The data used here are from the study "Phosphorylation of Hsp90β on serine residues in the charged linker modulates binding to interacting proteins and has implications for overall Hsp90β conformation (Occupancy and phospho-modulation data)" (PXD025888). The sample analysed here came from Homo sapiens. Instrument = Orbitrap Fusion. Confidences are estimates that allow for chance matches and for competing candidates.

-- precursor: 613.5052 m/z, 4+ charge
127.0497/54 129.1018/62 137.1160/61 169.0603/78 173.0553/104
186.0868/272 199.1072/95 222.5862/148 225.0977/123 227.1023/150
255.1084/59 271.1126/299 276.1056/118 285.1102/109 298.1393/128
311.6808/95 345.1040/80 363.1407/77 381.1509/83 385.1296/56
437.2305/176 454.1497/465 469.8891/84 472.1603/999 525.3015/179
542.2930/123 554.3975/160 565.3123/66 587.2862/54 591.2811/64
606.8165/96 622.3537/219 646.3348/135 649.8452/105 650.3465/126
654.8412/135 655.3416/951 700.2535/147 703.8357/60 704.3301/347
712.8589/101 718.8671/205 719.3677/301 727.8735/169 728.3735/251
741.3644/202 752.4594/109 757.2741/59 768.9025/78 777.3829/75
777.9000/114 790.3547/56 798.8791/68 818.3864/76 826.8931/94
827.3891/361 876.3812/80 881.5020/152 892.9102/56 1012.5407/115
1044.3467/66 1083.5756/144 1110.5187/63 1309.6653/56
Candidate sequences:
* HSC(cam)SPMGDGDPEAMEES(ph)PR(+10)K(+8)K(+8)	0.99
Modified residues: carbamidomethylation on C3, phosphorylation on S17, a heavy SILAC label on R19, a heavy SILAC label on K20 and a heavy SILAC label on K21
Mass error: +0.2 ppm
Share of listed intensity explained: 62%
Backbone bonds with an ion: 11 of 20
Protein: Ubiquitin carboxyl-terminal hydrolase 36 (USP36, Q9P275)
Protein positions: 936-956
Neutral mass: 2449.992 Da
Residues whose order the peaks leave open: H1-S2, G9-D10, P11-E12, M14-S17, P18-K21
What each peak is:
| m/z | ion |
|---|---|
| 137.1160 | y1-H2O |
| 173.0553 | int GD |
| 199.1072 | int PE-CO |
| 225.0977 | b2 |
| 227.1023 | int PE |
| 276.1056 | b5-H2O(2+) |
| 285.1102 | b5(2+) |
| 298.1393 | int PEA |
| 345.1040 | int GDGD |
| 385.1296 | b3 |
| 454.1497 | b4-H2O |
| 469.8891 | y11(3+) |
| 472.1603 | b4 |
| 542.2930 | y9-H3PO4(2+) |
| 554.3975 | y4 |
| 591.2811 | y9(2+) |
| 606.8165 | y10-H3PO4(2+) |
| 655.3416 | y11-H3PO4(2+) |
| 700.2535 | b6 |
| 704.3301 | y11(2+) |
| 712.8589 | y12-H3PO4(2+) |
| 741.3644 | y13-H3PO4(2+) |
| 752.4594 | y6-H3PO4 |
| 757.2741 | b7 |
| 790.3547 | y13(2+) |
| 798.8791 | y14-H3PO4(2+) |
| 827.3891 | y15-H3PO4(2+) |
| 876.3812 | y15(2+) |
| 881.5020 | y7-H3PO4 |
| 892.9102 | y16-H3PO4(2+) |
| 1012.5407 | y8-H3PO4 |
| 1044.3467 | b10 |
| 1083.5756 | y9-H3PO4 |
| 1110.5187 | y8 |
| 1309.6653 | y11-H3PO4 |